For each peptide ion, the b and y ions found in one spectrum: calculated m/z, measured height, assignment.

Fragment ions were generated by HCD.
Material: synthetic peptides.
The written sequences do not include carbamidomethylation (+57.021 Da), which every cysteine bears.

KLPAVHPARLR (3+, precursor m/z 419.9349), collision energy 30
175.119 (11) (y1)
242.186 (5) (b2)
288.203 (3) (y2)
306.701 (2) (y5^2+)
375.230 (5) (y6^2+)
424.764 (4) (y7^2+)
460.283 (7) (y8^2+)
508.809 (100) (y9^2+)
565.351 (14) (y10^2+)
612.394 (5) (y5)

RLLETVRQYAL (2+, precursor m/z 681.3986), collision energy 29
132.102 (18) (y1)
203.139 (35) (y2)
270.192 (8) (b2)
356.721 (5) (b6^2+)
366.202 (5) (y3)
383.277 (15) (b3)
434.772 (100) (b7^2+)
494.261 (12) (y4)
498.801 (43) (b8^2+)
512.319 (77) (b4)
580.333 (35) (b9^2+)
613.367 (25) (b5)
615.851 (100) (b10^2+)
650.362 (20) (y5)
712.435 (50) (b6)
749.430 (12) (y6)
850.478 (75) (y7)
868.536 (12) (b7)
1092.605 (40) (y9)
1205.689 (55) (y10)

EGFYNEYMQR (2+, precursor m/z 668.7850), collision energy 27
175.119 (16) (y1)
187.071 (18) (b2)
303.178 (23) (y2)
334.140 (24) (b3)
420.687 (2) (y6^2+)
434.218 (37) (y3)
497.203 (2) (b4)
502.219 (8) (y7^2+)
575.753 (6) (y8^2+)
597.281 (60) (y4)
611.246 (2) (b5)
726.324 (51) (y5)
740.289 (2) (b6)
840.367 (100) (y6)
1003.430 (64) (y7)
1150.499 (6) (y8)
1207.520 (3) (y9)

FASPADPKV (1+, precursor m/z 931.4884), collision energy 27
219.113 (1) (b2)
246.181 (3) (y2)
306.145 (3) (b3)
343.234 (100) (y3)
458.261 (5) (y4)
474.235 (1) (b5)
589.262 (47) (b6)
626.351 (29) (y6)
713.383 (14) (y7)
784.420 (1) (y8)
814.409 (4) (b8)

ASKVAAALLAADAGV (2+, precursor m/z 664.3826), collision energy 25
118.086 (20) (y1)
159.076 (5) (b2)
175.108 (32) (y2)
246.145 (23) (y3)
300.179 (6) (b7^2+)
361.172 (14) (y4)
386.240 (10) (b4)
413.263 (23) (b9^2+)
432.209 (21) (y5)
448.782 (36) (b10^2+)
457.277 (15) (b5)
484.300 (16) (b11^2+)
503.246 (37) (y6)
528.314 (23) (b6)
541.814 (100) (b12^2+)
577.332 (33) (b13^2+)
599.351 (31) (b7)
605.843 (21) (b14^2+)
616.330 (39) (y7)
712.435 (55) (b8)
825.519 (60) (b9)
896.556 (41) (b10)
967.594 (27) (b11)
1082.620 (25) (b12)
1153.658 (15) (b13)

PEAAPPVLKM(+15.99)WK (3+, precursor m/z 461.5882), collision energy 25
147.113 (3) (y1)
227.103 (25) (b2)
298.140 (7) (b3)
304.665 (2) (y4^2+)
333.192 (2) (y2)
361.207 (7) (y5^2+)
369.177 (16) (b4)
459.267 (8) (y7^2+)
466.230 (31) (b5)
480.228 (7) (y3)
507.794 (100) (y8^2+)
543.312 (12) (y9^2+)
578.831 (46) (y10^2+)
608.323 (14) (y4)
643.352 (37) (y11^2+)
662.351 (11) (b7)
721.407 (21) (y5)
775.435 (2) (b8)
820.475 (4) (y6)
917.528 (8) (y7)
1014.581 (4) (y8)

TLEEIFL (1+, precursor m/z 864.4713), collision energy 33
215.139 (75) (b2)
279.170 (27) (y2)
344.182 (61) (b3)
473.224 (100) (b4)
586.308 (14) (b5)

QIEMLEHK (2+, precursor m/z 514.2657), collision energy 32
147.113 (26) (y1)
242.150 (14) (b2)
284.172 (80) (y2)
329.173 (7) (y5^2+)
371.193 (6) (b3)
393.694 (7) (y6^2+)
413.214 (31) (y3)
441.213 (17) (b7^2+)
450.236 (3) (y7^2+)
502.233 (1) (b4)
526.298 (58) (y4)
657.339 (65) (y5)
744.360 (2) (b6)
786.381 (100) (y6)
881.419 (12) (b7)
899.466 (9) (y7)